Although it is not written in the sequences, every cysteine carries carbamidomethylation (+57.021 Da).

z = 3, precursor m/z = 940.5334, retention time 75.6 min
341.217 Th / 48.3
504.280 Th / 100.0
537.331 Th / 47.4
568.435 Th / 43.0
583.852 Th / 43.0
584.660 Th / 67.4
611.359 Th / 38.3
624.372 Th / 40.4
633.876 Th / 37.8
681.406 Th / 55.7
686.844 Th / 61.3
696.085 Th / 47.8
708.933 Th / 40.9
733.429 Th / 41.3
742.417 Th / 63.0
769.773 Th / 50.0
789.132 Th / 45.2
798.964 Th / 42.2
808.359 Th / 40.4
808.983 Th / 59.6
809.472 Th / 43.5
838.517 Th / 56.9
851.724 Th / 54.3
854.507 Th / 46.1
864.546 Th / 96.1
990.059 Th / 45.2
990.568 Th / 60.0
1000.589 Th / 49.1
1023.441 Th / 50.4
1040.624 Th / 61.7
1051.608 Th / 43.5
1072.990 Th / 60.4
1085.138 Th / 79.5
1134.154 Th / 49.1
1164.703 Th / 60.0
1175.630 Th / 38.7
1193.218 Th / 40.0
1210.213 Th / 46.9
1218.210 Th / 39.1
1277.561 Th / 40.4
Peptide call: SQAPLLRWVLTLSFLVATVAVGLYAM - 60%
Precursor neutral mass: 2818.578 Da
Peak assignments: 341.217 AVGL internal, 624.372 b11-H2O²⁺, 681.406 b12-NH3²⁺, 733.429 b13²⁺, 854.507 b15-H2O²⁺, 990.059 b18-H2O²⁺, 990.568 b18-NH3²⁺, 1051.608 b9, 1164.703 b10, 1210.213 b23-NH3²⁺

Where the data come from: Material from Homo sapiens was analysed. Sample conditions: strain: FreeStyle 293-F; material: cells; treatment: glucagon (1-29); dose: 1 µM; time: 10 min. Digestion enzyme: trypsin.